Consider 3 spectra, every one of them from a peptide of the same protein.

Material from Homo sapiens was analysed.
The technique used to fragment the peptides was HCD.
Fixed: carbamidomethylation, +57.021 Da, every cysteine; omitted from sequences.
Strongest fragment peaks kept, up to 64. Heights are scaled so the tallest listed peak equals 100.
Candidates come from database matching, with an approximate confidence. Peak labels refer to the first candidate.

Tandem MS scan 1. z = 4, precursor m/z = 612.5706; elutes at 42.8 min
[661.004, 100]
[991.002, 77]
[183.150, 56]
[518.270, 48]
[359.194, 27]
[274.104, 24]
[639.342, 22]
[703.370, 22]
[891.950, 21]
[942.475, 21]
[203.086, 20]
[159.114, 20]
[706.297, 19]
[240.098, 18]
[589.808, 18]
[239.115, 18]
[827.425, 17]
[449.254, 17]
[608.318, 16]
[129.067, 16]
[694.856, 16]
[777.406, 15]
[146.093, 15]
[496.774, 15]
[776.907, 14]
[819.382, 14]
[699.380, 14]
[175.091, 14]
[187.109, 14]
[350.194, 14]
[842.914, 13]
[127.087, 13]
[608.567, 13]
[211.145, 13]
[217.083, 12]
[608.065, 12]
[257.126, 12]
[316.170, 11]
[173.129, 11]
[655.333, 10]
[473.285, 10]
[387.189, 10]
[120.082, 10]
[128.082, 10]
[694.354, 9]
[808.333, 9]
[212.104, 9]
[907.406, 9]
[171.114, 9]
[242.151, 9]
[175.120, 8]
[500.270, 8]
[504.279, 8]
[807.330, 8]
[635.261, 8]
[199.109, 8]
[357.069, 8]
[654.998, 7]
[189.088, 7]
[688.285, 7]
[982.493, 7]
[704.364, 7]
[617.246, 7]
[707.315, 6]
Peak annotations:
y1 175.120
y4 473.285
y6 699.380
y6²⁺ 350.194
y8²⁺ 496.774
y10²⁺ 589.808
y11²⁺ 639.342
y12²⁺ 703.370
y13²⁺ 776.907
y13³⁺ 518.270
y14²⁺ 827.425
y15²⁺ 891.950
y16²⁺ 942.475
y17²⁺ 991.002
y17³⁺ 661.004
b2 257.126
y12-NH3²⁺ 694.856
y17-NH3²⁺ 982.493
b2-H2O 239.115
b2-NH3 240.098
b4-H2O 449.254
p-H2O⁴⁺ 608.065
p-NH3⁴⁺ 608.318
int VA 171.114
int PI-CO 183.150
int PT 199.109
int PI 211.145
Imm-F 120.082
p-NH3⁴⁺ iso1 608.567
y13²⁺ iso1 777.406
Leading candidate: QQPIPTETFQVADRHPEVAQR, 99%

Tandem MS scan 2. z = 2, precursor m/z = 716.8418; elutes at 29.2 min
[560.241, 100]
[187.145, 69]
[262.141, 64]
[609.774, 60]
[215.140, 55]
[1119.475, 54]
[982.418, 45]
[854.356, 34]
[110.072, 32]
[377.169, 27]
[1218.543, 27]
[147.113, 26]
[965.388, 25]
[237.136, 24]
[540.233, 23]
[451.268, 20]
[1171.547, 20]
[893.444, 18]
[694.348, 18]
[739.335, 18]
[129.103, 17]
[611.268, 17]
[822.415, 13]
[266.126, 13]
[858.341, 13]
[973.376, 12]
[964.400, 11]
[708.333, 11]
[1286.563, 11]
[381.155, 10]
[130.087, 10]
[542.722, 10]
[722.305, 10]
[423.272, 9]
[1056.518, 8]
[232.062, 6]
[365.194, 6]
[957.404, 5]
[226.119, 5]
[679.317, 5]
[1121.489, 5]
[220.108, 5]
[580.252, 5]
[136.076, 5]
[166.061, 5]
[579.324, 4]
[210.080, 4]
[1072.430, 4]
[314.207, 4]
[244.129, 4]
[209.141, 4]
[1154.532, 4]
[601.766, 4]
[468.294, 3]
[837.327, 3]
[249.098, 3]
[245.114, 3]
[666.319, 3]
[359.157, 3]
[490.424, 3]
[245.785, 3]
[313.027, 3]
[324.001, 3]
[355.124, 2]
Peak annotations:
y1 147.113
y2 262.141
y3 377.169
y4 540.233
y5 611.268
y6 739.335
y7 854.356
y8 982.418
y9 1119.475
y9²⁺ 560.241
y10 1218.543
y10²⁺ 609.774
y11²⁺ 666.319
b2 215.140
b3 314.207
b4 451.268
b5 579.324
b6 694.348
b7 822.415
b8 893.444
b9 1056.518
b10 1171.547
b11 1286.563
y1-H2O 129.103
y1-NH3 130.087
y2-H2O 244.129
y2-NH3 245.114
y3-H2O 359.157
y6-NH3 722.305
y7-NH3 837.327
y8-H2O 964.400
y8-NH3 965.388
a2 187.145
a4 423.272
p-NH3²⁺ 708.333
int VH-CO 209.141
int VH 237.136
int HQ 266.126
int VHQ 365.194
int HQD 381.155
Imm-H 110.072
Imm-Y 136.076
Leading candidate: TIVHQDQAYDDK, 99%

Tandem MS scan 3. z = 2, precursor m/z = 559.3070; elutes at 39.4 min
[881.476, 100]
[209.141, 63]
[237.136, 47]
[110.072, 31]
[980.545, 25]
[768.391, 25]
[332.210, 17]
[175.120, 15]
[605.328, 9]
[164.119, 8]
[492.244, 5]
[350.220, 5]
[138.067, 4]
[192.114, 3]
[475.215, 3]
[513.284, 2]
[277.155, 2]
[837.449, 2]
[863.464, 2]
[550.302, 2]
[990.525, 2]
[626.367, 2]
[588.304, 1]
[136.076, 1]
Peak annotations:
y1 175.120
y4 492.244
y5 605.328
y6 768.391
y7 881.476
y8 980.545
b2 237.136
b3 350.220
b4 513.284
b5 626.367
y4-NH3 475.215
y5-NH3 588.304
y7-H2O 863.464
b3-H2O 332.210
a2 209.141
p-H2O²⁺ 550.302
int LY 277.155
Imm-H 110.072
Imm-Y 136.076
Leading candidate: HVLYLTTDR, 99%

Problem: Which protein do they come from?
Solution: Semaphorin-7A (SEMA7A, O75326).

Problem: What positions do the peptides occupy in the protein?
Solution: TIVHQDQAYDDK (228-239), QQPIPTETFQVADRHPEVAQR (370-390), HVLYLTTDR (425-433).

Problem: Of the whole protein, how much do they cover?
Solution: 6%, that is 42 of 666 residues.